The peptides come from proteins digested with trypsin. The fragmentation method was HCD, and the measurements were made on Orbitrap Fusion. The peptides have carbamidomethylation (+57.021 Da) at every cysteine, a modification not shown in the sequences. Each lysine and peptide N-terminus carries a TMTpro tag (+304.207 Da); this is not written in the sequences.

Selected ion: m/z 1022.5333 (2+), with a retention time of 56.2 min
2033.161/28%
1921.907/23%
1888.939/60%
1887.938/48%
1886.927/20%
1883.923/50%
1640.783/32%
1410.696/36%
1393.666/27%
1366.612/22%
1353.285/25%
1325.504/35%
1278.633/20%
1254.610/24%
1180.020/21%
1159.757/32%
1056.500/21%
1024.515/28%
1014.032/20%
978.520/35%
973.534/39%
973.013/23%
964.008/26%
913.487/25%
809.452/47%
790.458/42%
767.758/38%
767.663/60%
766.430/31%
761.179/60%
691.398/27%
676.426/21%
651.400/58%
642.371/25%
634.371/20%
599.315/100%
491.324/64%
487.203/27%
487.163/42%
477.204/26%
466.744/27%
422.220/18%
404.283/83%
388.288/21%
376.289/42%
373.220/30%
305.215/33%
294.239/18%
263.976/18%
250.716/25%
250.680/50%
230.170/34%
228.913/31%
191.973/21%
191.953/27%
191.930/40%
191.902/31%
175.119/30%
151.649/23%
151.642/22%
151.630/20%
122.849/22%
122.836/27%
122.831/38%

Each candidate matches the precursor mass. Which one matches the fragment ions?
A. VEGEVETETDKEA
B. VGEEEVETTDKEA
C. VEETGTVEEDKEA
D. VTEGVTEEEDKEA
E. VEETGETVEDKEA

(D)
How many b and y ions match? 7 for A, 7 for B, 8 for C, 13 for D and 7 for E.

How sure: confident
Fragment matches: 305.215: whole tag, 376.289: a1, 404.283: b1, 634.371: b3, 651.400: y3, 691.398: b4, 766.430: y4, 790.458: b5, 913.487: b11++, 1014.032: parent-NH3++, 1024.515: y6, 1254.610: y8, 1278.633: b9, 1393.666: b10, 1410.696: y10, 1640.783: y12